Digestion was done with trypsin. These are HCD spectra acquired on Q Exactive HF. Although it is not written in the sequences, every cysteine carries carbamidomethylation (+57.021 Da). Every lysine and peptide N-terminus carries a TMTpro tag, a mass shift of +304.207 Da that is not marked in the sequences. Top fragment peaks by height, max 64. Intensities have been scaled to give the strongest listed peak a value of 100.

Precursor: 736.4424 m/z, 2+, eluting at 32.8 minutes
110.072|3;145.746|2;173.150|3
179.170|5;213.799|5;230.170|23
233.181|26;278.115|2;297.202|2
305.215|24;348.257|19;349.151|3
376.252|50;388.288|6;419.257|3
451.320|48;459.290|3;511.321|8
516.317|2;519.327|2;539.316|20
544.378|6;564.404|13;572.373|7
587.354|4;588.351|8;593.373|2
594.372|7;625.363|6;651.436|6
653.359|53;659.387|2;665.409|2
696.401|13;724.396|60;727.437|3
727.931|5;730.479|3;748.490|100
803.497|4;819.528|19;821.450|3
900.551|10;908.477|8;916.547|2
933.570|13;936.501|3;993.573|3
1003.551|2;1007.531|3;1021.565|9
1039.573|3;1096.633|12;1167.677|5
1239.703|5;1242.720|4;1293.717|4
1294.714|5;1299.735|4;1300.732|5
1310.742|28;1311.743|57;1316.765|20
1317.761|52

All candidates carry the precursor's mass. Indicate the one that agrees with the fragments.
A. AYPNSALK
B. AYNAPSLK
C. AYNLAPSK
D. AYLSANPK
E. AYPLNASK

B fits best. Matched ions (b and y): 8 for A, 14 for B, 8 for C, 6 for D and 6 for E.

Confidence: 99%
Fragment assignments: 451.320 (y1) | 564.404 (y2) | 651.436 (y3) | 748.490 (y4) | 819.528 (y5) | 933.570 (y6) | 1096.633 (y7) | 376.252 (b1) | 539.316 (b2) | 653.359 (b3) | 724.396 (b4) | 821.450 (b5) | 908.477 (b6) | 1021.565 (b7) | 730.479 (y4-H2O) | 916.547 (y6-NH3) | 1003.551 (b7-H2O) | 348.257 (a1) | 511.321 (a2) | 625.363 (a3) | 696.401 (a4) | 993.573 (a7) | 727.437 (parent-H2O++) | 727.931 (parent-NH3++) | 278.115 (internal YN) | 349.151 (internal YNA) | 305.215 (intact tag)